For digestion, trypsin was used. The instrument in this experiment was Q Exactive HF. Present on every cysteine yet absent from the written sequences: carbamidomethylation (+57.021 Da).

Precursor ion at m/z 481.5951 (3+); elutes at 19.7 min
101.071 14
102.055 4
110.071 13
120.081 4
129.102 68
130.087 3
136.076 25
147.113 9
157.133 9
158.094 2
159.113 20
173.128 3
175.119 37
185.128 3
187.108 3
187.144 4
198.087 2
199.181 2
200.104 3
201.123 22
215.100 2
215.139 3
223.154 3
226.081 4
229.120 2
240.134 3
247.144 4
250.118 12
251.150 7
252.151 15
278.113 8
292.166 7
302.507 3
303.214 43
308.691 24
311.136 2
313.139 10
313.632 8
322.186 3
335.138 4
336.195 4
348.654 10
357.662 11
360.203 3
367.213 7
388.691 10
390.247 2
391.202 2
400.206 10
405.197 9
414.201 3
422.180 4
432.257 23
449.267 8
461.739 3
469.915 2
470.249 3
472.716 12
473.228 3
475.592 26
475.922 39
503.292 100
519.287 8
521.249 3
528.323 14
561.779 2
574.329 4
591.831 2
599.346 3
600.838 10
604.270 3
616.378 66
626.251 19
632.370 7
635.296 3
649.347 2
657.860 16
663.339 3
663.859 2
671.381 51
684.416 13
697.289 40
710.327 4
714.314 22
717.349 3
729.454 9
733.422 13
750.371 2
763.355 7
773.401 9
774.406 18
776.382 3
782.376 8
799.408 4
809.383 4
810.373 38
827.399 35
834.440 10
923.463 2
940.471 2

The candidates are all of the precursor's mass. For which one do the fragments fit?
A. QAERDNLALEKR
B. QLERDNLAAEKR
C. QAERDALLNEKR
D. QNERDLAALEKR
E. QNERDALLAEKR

Candidate E, QNERDALLAEKR. Series b and y, matched ions: 12 for A, 8 for B, 5 for C, 9 for D and 14 for E.

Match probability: 99%
Identified fragments: 175.119 y1, 303.214 y2, 432.257 y3, 503.292 y4, 252.151 y4++, 616.378 y5, 308.691 y5++, 729.454 y6, 600.838 y10++, 657.860 y11++, 714.314 b6, 357.662 b6++, 827.399 b7, 414.201 b7++, 158.094 y1-NH3, 599.346 y5-NH3, 449.267 y8-H2O++, 591.831 y10-H2O++, 649.347 y11-NH3++, 226.081 b2-NH3, 626.251 b5-NH3, 313.139 b5-H2O++, 313.632 b5-NH3++, 697.289 b6-NH3, 348.654 b6-H2O++, 809.383 b7-H2O, 810.373 b7-NH3, 405.197 b7-H2O++, 923.463 b8-NH3, 461.739 b8-H2O++, 561.779 b10-H2O++, 101.071 a1, 799.408 a7, 475.592 parent-H2O+++, 475.922 parent-NH3+++, 157.133 int(AL-CO), 185.128 int(AL), 102.055 imm(E)